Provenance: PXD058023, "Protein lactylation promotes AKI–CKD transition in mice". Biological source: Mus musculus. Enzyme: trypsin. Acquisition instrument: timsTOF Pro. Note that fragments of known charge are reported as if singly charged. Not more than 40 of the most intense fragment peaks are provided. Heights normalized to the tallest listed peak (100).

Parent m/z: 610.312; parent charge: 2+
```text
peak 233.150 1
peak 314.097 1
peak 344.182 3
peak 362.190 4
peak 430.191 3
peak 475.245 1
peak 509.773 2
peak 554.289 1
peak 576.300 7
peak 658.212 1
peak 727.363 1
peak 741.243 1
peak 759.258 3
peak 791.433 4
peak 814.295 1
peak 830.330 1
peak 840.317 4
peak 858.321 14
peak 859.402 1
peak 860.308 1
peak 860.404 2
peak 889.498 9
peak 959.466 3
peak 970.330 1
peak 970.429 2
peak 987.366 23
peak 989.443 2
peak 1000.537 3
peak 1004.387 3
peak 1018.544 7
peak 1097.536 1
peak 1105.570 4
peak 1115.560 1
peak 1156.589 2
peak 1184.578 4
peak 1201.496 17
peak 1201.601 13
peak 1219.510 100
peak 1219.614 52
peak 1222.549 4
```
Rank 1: NSEVK(+86.04)TDVNK [tentative, 40%]
Identified fragments: b3-NH3+ 314.097 | b4+ 430.191 | y4+ 475.245 | y8++ 509.773 | y5+ 576.300 | b6-H2O+ 727.363 | b7+ 860.404 | y7+ 889.498 | b8+ 959.466 | y8-H2O+ 1000.537 | y8+ 1018.544 | y9+ 1105.570 | p+ 1219.614